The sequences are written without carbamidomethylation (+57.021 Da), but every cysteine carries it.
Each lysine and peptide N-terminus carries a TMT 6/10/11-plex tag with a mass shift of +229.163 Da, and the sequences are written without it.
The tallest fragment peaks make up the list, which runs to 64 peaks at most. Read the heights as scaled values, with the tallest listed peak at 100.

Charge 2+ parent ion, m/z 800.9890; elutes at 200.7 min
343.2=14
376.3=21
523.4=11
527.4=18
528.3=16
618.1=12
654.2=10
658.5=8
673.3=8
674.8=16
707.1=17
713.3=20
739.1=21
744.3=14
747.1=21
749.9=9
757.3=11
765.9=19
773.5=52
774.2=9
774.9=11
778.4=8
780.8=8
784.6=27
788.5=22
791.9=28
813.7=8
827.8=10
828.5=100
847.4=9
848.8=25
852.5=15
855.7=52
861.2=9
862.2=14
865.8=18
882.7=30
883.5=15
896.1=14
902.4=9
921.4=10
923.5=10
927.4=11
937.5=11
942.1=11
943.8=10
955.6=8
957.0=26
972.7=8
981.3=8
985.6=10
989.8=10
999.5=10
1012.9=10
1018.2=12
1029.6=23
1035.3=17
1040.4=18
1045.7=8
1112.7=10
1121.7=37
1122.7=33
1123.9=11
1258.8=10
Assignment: LAIMDPEIIK, 99%
Theoretical neutral mass: 1599.9675 Da
Precursor mass error: -2.6 ppm
Matched intensity: 27%
Bond coverage: 7 of 9
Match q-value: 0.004
Taxon: Rattus norvegicus
Order taken from the database: A2-I3, P6-E7
Fragment assignments: 828.5 [y5] | 773.5 [b5] | 791.9 [p-H2O++] | 376.3 [y1] | 527.4 [b3] | 852.5 [b6-H2O] | 343.2 [b1] | 1258.8 [y9] | 999.5 [b7] | 1112.7 [b8] | 658.5 [b4] | 981.3 [b7-H2O]

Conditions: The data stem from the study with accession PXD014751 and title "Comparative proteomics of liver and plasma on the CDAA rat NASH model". The biological source of the sample is Rattus norvegicus. Conditions of this sample: strain: Han Wistar (RjHan:WI); time: 12 weeks on diet; diet: CDAA and CSAA animals mixed in one TMT plex. The enzyme used for digestion was trypsin. Recorded with CID fragmentation (instrument: Orbitrap Fusion Lumos). Fragments were measured at unit resolution, so match them within 0.5 m/z.